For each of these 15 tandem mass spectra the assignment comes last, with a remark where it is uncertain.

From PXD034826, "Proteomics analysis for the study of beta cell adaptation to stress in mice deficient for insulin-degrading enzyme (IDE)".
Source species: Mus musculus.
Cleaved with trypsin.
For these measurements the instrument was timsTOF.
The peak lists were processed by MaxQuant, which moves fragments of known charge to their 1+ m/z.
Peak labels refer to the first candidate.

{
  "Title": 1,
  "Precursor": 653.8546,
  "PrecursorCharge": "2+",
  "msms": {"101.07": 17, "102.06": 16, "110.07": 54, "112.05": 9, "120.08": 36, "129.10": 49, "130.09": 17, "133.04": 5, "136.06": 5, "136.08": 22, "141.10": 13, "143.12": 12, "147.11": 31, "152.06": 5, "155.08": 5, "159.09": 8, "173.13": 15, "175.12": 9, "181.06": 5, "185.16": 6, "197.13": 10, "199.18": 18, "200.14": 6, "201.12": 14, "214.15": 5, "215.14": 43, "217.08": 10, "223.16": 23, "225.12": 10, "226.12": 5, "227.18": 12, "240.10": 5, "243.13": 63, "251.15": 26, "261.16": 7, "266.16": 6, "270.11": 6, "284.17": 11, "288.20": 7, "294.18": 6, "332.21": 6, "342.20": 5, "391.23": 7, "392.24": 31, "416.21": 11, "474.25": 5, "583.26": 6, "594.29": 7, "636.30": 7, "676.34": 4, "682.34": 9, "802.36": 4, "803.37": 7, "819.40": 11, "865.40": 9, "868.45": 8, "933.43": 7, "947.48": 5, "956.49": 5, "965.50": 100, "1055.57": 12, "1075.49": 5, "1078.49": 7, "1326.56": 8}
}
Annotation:
mz,ion
147.11,y1 +K
284.17,y2 +H
868.45,y8
965.50,y9 +P
243.13,b2 +EL
342.20,b3 +V
129.10,y1-18
130.09,y1-17
266.16,y2-18
474.25,y9-18^2
225.12,b2-18
102.06,a1
215.14,a2
155.08,internal-PG
197.13,internal-VP
270.11,internal-PGD
110.07,immonium H
Potential peptides:
#1 ELVPGDLEAVHK, probability 90%
Elemental formula: C58H95N15O19
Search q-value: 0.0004
Residues whose order the peaks leave open: E1-L2, G5-V10

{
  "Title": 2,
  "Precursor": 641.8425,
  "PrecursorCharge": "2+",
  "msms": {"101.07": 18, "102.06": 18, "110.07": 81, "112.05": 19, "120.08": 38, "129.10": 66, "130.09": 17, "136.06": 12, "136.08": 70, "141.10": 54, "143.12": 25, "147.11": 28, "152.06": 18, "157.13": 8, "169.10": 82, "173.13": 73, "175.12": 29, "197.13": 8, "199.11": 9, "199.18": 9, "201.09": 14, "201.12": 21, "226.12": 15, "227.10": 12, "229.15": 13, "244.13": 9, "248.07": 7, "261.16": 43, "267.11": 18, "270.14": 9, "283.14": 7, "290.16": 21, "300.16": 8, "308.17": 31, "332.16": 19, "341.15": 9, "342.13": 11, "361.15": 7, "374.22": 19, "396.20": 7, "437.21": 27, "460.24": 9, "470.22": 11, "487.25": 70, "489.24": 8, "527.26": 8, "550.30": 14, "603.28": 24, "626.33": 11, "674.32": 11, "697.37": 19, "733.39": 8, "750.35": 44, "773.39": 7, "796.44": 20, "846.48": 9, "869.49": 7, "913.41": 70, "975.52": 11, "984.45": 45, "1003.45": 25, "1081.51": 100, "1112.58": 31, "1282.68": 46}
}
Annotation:
mz,ion
147.11,y1 +K
261.16,y2 +N
487.25,y4 +PE
733.39,y6 +FV
846.48,y7 +L
975.52,y8 +E
1112.58,y9 +H
308.17,b3 +GIH
437.21,b4 +E
550.30,b5 +L
697.37,b6 +F
796.44,b7 +V
129.10,y1-18
130.09,y1-17
244.13,y2-17
470.22,y4-17
290.16,b3-18
143.12,a2
1282.68,p
341.15,internal-PEN
527.26,internal-HELF
102.06,immonium E
110.07,immonium H
120.08,immonium F
Potential peptides:
#1 GIHELFVPENK, probability 99%
Elemental formula: C59H91N15O17
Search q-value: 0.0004
Residues whose order the peaks leave open: G1-I2, P8-E9

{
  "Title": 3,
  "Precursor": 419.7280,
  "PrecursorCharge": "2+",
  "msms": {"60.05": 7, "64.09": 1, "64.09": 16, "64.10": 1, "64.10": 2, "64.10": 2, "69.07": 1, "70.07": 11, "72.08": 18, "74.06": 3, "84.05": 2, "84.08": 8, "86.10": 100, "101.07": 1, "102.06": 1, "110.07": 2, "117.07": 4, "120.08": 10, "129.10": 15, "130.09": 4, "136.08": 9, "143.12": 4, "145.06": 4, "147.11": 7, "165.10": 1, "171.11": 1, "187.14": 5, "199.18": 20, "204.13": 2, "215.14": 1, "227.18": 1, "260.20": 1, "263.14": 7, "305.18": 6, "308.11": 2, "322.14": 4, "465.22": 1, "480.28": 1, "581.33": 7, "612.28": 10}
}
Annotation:
mz,ion
147.11,y1 +K
204.13,y2 +G
305.18,y3 +T
465.22,y4 +C[Carbamidomethyl]
612.28,y5 +F
227.18,b2 +LL
129.10,y1-18
130.09,y1-17
199.18,a2
308.11,internal-FC[Carbamidomethyl]
74.06,immonium T
84.08,immonium K-17
86.10,immonium L/I
120.08,immonium F
Potential peptides:
#1 LLFC[Carbamidomethyl]TGK, probability 90%
#2 LIFC[Carbamidomethyl]TGK, probability 10%
Mass alone cannot separate the I and L versions.
Elemental formula: C38H63N9O10S
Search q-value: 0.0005
Residues whose order the peaks leave open: none

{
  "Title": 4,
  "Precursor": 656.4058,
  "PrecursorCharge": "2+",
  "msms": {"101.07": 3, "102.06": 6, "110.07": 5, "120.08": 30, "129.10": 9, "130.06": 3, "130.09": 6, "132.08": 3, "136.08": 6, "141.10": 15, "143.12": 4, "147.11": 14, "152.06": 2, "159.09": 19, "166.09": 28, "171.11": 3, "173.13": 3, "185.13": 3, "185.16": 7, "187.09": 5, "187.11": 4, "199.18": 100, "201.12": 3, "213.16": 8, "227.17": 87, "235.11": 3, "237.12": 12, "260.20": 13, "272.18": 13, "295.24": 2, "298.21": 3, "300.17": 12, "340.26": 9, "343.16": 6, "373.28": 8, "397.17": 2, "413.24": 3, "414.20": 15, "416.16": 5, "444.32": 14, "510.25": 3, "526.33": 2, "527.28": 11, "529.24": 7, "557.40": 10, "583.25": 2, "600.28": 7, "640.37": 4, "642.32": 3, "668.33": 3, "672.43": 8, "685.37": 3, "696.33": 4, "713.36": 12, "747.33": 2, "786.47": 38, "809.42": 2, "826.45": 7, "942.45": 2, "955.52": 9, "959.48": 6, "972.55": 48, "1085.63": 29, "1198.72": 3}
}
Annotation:
mz,ion
147.11,y1 +K
260.20,y2 +I
373.28,y3 +I
444.32,y4 +A
557.40,y5 +I
672.43,y6 +D
786.47,y7 +N
972.55,y8 +W
1085.63,y9 +L
1198.72,y10 +L
227.17,b2 +LL
340.26,b3 +L
526.33,b4 +W
129.10,y1-18
130.09,y1-17
955.52,y8-17
199.18,a2
185.13,internal-IA
272.18,internal-LW-28
298.21,internal-IAI
300.17,internal-LW
343.16,internal-NDI
413.24,internal-DIAI
414.20,internal-NDIA
416.16,internal-WND
529.24,internal-LWND
159.09,immonium W
Potential peptides:
#1 LLLWNDIAIIK, probability 99%
Elemental formula: C64H106N14O15
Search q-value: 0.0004
Residues whose order the peaks leave open: none

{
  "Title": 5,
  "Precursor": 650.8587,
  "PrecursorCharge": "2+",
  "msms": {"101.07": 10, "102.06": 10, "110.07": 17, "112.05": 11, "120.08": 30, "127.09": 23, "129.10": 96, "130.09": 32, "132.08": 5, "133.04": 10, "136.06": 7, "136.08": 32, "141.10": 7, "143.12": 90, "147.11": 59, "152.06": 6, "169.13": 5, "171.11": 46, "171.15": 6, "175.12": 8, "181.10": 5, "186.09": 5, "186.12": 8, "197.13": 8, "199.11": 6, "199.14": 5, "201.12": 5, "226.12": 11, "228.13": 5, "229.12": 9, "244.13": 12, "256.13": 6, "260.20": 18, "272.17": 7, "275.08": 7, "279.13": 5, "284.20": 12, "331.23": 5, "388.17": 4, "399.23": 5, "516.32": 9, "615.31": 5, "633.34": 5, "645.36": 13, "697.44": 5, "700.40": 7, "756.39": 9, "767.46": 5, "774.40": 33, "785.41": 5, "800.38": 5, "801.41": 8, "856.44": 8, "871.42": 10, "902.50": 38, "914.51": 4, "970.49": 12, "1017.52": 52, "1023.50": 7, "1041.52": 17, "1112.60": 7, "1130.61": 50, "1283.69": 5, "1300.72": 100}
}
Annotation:
mz,ion
147.11,y1 +K
260.20,y2 +I
331.23,y3 +A
516.32,y5 +AN
645.36,y6 +E
774.40,y7 +E
902.50,y8 +K
1017.52,y9 +D
1130.61,y10 +L
171.11,b2 +GI
284.20,b3 +L
399.23,b4 +D
785.41,b7 +KEE
856.44,b8 +A
970.49,b9 +N
1041.52,b10 +A
129.10,y1-18
130.09,y1-17
756.39,y7-18
1112.60,y10-18
143.12,a2
1300.72,p
186.09,internal-AN
201.12,internal-LD-28
229.12,internal-LD
244.13,internal-DK
102.06,immonium E
Potential peptides:
#1 GILDKEEANAIK, probability 99%
Elemental formula: C56H97N15O20
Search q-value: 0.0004
Residues whose order the peaks leave open: G1-I2

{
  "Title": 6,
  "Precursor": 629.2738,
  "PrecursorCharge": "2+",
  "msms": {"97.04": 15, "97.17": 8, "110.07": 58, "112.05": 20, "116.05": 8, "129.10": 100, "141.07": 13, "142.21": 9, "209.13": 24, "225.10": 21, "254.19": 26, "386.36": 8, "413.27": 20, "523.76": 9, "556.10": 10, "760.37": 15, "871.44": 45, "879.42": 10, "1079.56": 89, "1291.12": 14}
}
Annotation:
mz,ion
129.10,y1-18
110.07,immonium H
Potential peptides:
#1 KHC[Carbamidomethyl]M[Oxidation]DYLM[Oxidation]K, probability 55%

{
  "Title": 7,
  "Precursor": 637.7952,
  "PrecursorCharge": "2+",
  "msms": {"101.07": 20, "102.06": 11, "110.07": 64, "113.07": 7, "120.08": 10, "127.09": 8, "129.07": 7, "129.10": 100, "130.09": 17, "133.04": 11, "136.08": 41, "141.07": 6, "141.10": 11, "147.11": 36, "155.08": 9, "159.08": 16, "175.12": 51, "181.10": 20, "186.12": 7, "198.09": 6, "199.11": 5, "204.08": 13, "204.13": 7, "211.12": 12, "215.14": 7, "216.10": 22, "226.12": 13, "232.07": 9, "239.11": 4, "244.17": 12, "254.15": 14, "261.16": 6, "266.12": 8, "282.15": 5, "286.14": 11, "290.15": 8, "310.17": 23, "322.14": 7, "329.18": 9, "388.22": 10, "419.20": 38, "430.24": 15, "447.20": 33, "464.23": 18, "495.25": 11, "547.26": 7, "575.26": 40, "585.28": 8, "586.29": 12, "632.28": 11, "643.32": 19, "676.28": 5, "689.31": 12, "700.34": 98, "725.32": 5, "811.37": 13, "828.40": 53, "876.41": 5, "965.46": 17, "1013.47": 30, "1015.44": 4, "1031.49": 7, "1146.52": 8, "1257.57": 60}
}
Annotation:
mz,ion
175.12,y1 +R
290.15,y2 +D
586.29,y5 +PAQ
643.32,y6 +G
700.34,y7 +G
828.40,y8 +Q
965.46,y9 +H
447.20,b4
575.26,b5 +Q
632.28,b6 +G
689.31,b7 +G
811.37,y8-17
181.10,a2
282.15,a3
419.20,a4
547.26,a5
226.12,internal-GPA
464.23,internal-PTHQ
101.07,immonium Q
110.07,immonium H
Potential peptides:
#1 [Gln->pyro-Glu]-QPTHQGGPAQDR, probability 99%
Elemental formula: C52H79N19O19
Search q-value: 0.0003
Residues whose order the peaks leave open: Q1-T3, P8-Q10

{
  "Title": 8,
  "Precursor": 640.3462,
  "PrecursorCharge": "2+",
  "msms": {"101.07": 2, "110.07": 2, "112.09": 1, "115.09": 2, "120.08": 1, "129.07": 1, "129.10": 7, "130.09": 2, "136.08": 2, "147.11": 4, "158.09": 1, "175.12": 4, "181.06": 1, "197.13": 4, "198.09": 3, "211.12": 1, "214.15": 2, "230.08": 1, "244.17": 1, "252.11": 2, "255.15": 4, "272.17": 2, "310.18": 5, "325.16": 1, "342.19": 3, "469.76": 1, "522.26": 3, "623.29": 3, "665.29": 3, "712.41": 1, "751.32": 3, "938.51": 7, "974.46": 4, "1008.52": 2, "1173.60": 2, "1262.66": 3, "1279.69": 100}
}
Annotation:
mz,ion
175.12,y1 +R
272.17,y2 +P
712.41,y6
938.51,y8 +PE
469.76,y8^2
342.19,b4
1008.52,b10
255.15,y2-17
325.16,b4-17
158.09,a3
1279.69,p
112.09,immonium R-17
Potential peptides:
#1 GGARPELVNNPR, probability 90%
Elemental formula: C53H90N20O17
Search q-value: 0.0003
Residues whose order the peaks leave open: G1-R4, P5-E6, L7-N10

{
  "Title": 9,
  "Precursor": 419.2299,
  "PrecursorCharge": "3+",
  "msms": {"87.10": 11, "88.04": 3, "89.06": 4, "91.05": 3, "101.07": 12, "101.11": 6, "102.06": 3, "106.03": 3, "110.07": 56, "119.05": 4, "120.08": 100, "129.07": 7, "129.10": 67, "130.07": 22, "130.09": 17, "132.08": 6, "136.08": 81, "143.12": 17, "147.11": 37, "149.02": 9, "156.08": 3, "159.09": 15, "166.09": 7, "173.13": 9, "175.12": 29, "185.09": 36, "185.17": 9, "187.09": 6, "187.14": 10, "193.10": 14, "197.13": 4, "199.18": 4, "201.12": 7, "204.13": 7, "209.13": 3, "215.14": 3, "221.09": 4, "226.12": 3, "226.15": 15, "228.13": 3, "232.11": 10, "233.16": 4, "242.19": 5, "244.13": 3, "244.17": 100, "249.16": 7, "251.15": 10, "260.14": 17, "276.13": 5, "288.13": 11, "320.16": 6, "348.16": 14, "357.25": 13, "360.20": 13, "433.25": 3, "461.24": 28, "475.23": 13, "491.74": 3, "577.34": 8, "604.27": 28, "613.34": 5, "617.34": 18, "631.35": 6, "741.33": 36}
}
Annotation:
mz,ion
147.11,y1 +K
461.24,y4 +GQE
631.35,y6 +GL
226.15,b2 +KP
129.10,y1-18
130.09,y1-17
130.07,y2-17^2
613.34,y6-18
209.13,b2-17
226.12,b4-18^2
101.11,a1
88.04,immonium D
101.07,immonium Q
102.06,immonium E
Potential peptides:
#1 KPQDRGLGQEK, probability 90%
Elemental formula: C52H90N18O18
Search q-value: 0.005
Residues whose order the peaks leave open: K1-P2, Q3-R5, G6-L7, G8-E10

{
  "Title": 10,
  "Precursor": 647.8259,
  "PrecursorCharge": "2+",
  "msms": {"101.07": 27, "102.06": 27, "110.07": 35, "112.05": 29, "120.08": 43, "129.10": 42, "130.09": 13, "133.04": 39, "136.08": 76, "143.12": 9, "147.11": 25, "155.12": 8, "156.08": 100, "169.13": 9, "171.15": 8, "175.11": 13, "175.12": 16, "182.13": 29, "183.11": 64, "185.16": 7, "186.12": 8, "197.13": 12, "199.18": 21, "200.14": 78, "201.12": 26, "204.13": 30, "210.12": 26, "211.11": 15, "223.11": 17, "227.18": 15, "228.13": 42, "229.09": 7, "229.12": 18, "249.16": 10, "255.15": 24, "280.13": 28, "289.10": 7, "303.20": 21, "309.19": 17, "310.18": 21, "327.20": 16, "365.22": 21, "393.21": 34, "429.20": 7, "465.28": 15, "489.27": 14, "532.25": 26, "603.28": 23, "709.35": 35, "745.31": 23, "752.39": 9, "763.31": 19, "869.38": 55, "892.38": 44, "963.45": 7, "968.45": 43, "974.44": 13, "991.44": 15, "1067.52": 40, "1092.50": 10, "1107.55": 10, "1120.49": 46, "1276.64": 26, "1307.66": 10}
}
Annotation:
mz,ion
147.11,y1 +K
204.13,y2 +G
303.20,y3 +V
489.27,y5 +GE
709.35,y7 +GY
869.38,y8 +C[Carbamidomethyl]
968.45,y9 +V
1067.52,y10 +V
228.13,b2 +QV
327.20,b3 +V
129.10,y1-18
130.09,y1-17
186.12,y2-18
210.12,b2-18
211.11,b2-17
309.19,b3-18
310.18,b3-17
974.44,b9-18
101.07,a1
200.14,a2
102.06,immonium E
133.04,immonium C(cam)
136.08,immonium Y
Potential peptides:
#1 QVVVC[Carbamidomethyl]GYGEVGK, probability 99%
Elemental formula: C56H91N15O18S
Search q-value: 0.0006
Residues whose order the peaks leave open: Q1-V2, G6-Y7, G8-E9

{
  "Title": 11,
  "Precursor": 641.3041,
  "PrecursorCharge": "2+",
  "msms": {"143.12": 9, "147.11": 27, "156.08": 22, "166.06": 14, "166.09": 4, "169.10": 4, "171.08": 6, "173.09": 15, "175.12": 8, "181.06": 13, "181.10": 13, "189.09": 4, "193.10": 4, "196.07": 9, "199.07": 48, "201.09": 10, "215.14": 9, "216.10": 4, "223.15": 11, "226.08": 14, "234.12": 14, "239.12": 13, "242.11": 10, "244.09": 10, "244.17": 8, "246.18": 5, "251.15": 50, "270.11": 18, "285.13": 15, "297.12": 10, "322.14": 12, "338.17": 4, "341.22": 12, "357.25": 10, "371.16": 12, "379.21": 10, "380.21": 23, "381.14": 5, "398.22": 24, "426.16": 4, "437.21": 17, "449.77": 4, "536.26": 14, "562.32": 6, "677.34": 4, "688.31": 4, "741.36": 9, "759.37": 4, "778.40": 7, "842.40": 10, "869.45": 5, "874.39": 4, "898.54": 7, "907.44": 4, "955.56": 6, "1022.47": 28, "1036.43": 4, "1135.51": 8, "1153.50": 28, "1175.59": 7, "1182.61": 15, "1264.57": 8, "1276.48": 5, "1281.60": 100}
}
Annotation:
mz,ion
147.11,y1 +K
246.18,y2 +V
562.32,y6
677.34,y7 +D
778.40,y8 +T
907.44,y9 +E
1022.47,y10 +D
1153.50,y11 +M
1036.43,b10
1135.51,b11 +V
1281.60,p
Potential peptides:
#1 KMDETDASSAVK, probability 90%
Elemental formula: C51H88N14O22S
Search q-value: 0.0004
Residues whose order the peaks leave open: A7-A10

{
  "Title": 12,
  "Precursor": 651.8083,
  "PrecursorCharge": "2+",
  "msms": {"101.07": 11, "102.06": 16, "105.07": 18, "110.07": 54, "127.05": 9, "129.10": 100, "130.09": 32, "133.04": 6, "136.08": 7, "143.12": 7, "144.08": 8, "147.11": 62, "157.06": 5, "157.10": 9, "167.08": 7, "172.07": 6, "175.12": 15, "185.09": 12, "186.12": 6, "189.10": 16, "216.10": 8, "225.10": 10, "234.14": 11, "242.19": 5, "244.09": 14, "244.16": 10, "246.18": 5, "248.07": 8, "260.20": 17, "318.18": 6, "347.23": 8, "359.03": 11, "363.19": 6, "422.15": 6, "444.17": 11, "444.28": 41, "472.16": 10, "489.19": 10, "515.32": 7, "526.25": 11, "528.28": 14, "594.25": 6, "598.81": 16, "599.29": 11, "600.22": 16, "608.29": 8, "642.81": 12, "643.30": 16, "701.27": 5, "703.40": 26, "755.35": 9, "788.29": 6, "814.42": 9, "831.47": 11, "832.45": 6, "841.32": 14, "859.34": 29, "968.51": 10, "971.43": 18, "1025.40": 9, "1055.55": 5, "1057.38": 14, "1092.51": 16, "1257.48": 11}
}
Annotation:
mz,ion
147.11,y1 +K
260.20,y2 +L
347.23,y3 +S
444.28,y4 +P
515.32,y5 +A
703.40,y7 +TS
831.47,y8 +Q
968.51,y9 +H
1055.55,y10 +S
528.28,y10^2
608.29,y11^2 +C[Carbamidomethyl]
248.07,b2 +SC[Carbamidomethyl]
472.16,b4 +SH
600.22,b5 +Q
701.27,b6 +T
788.29,b7 +S
859.34,b8 +A
129.10,y1-18
130.09,y1-17
242.19,y2-18
814.42,y8-17
599.29,y11-18^2
841.32,b8-18
444.17,a4
157.10,internal-PS-28
167.08,internal-PS-18
185.09,internal-PS
225.10,internal-SH
101.07,immonium Q
110.07,immonium H
133.04,immonium C(cam)
Potential peptides:
#1 SC[Carbamidomethyl]SHQTSAPSLK, probability 99%
Elemental formula: C52H87N17O20S
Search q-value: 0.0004
Residues whose order the peaks leave open: none

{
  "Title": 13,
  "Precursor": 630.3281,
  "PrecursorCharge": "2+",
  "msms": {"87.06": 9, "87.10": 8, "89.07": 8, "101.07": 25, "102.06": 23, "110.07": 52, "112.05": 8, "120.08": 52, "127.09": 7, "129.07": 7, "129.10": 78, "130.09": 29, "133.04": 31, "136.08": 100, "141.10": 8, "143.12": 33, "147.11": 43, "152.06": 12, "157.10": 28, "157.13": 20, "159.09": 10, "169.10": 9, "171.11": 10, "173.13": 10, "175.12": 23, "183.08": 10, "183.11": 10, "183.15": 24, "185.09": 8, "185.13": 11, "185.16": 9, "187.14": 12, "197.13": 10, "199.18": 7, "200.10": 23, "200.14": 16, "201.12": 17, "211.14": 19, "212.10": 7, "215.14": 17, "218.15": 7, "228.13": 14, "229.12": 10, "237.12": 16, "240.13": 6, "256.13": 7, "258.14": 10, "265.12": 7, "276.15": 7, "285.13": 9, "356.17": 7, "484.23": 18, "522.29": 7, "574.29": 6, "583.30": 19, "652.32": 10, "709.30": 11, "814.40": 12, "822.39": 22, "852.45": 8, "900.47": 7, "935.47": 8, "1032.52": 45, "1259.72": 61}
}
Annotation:
mz,ion
147.11,y1 +K
709.30,y5
822.39,y6 +I
935.47,y7 +L
1032.52,y8 +P
157.10,b2 +VG
228.13,b3 +A
130.09,y1-17
129.10,a2
200.14,a3
102.06,immonium E
133.04,immonium C(cam)
Potential peptides:
#1 VGAPLIC[Carbamidomethyl]C[Carbamidomethyl]EIK, probability 95%
Elemental formula: C54H94N14O16S2
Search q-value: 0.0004
Residues whose order the peaks leave open: V1-G2, C7-I10

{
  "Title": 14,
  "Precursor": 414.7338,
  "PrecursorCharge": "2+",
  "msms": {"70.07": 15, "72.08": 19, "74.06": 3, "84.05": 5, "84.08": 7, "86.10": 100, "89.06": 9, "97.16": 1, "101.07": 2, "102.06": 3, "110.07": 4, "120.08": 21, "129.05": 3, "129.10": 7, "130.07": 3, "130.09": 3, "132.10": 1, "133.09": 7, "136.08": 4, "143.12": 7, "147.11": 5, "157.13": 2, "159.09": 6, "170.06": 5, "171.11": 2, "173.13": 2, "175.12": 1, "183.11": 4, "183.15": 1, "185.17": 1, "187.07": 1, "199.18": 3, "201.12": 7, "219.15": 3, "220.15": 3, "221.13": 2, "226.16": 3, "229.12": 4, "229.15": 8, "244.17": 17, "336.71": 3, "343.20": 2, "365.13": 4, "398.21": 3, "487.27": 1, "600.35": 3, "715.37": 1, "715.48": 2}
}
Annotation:
mz,ion
147.11,y1 +K
244.17,y2 +P
487.27,y4 +GW
600.35,y5 +L
715.37,y6 +D
229.12,b2 +LD
129.10,y1-18
130.09,y1-17
226.16,y2-18
201.12,a2
143.12,internal-LG-28
171.11,internal-LG
70.07,immonium P
84.08,immonium K-17
86.10,immonium L/I
159.09,immonium W
Potential peptides:
#1 LDLGWPK, probability 99%
Elemental formula: C40H61N9O10
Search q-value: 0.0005
Residues whose order the peaks leave open: G4-W5

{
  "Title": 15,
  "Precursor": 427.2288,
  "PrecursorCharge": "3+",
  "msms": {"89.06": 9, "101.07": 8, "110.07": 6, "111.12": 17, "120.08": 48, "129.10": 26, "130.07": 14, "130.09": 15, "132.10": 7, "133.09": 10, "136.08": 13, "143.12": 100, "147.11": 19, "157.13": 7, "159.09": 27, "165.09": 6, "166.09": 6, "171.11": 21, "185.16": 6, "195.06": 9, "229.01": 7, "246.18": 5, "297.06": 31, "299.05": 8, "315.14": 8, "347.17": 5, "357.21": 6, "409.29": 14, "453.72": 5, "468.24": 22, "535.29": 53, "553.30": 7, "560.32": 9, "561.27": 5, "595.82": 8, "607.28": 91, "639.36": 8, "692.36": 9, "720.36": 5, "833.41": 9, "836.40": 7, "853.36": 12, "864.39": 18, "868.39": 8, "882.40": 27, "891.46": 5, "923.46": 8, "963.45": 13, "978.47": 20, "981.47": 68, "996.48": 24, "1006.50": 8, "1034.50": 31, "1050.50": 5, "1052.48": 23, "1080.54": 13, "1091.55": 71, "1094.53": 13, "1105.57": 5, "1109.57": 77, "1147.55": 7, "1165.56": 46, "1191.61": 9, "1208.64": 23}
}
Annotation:
mz,ion
607.28,y5
720.36,y6 +L
996.48,y8 +EF
1109.57,y9 +L
171.11,b2 +LG
1105.57,b10
978.47,y8-18
1091.55,y9-18
143.12,a2
120.08,immonium F
Potential peptides:
#1 LGLEFLVSDMR, probability 80%